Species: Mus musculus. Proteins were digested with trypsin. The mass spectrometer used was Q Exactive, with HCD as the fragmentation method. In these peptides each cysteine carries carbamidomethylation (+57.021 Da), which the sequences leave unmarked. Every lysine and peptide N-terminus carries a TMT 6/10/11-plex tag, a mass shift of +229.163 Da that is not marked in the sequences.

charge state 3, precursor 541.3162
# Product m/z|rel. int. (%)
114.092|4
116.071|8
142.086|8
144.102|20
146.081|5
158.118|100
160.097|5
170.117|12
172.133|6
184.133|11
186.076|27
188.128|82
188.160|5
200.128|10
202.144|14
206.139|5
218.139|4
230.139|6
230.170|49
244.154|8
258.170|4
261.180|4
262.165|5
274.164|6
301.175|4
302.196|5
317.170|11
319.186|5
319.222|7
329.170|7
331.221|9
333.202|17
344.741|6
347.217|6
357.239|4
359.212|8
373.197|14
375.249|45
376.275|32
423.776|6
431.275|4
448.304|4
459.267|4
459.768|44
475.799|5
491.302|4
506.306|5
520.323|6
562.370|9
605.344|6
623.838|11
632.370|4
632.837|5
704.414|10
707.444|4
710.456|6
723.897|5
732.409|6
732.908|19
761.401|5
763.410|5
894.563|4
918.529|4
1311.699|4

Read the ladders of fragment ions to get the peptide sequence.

The precursor m/z of 541.3162 at charge 3+ translates to a neutral mass of 1620.927 Da.

The y ions, taken from the C-terminus, build up from water plus a proton (19.018):
y1 376.275: +357.257 = K(+229.16)
y2 491.302: +115.027 = D
y3 605.344: +114.042 = N
y4 704.414: +99.070 = V
End of the y ladder to MH+: 917.52 = residues left unassigned

We read the b series from the N-terminus, starting from a proton (1.007):
b1 359.212: +358.205 = E with the terminal +229.16
b(n) 918.529: +559.317 = residues left unassigned

Sequence with mass gaps: E<gap 559.317>VNDK.

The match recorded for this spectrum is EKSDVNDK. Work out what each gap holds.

K(+229.16)SD weighs 559.317, for the gap of 559.317.
Its calculated mass is 1620.929 Da, and the precursor gives 1620.927.

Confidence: 98%
Peak identities: whole tag at 230.170, a1 at 331.221, b1 at 359.212, y1 at 376.275, b4(2+) at 459.768, y2 at 491.302, y3 at 605.344, b7(2+) at 623.838, y7(2+) at 632.370, y4 at 704.414, b4 at 918.529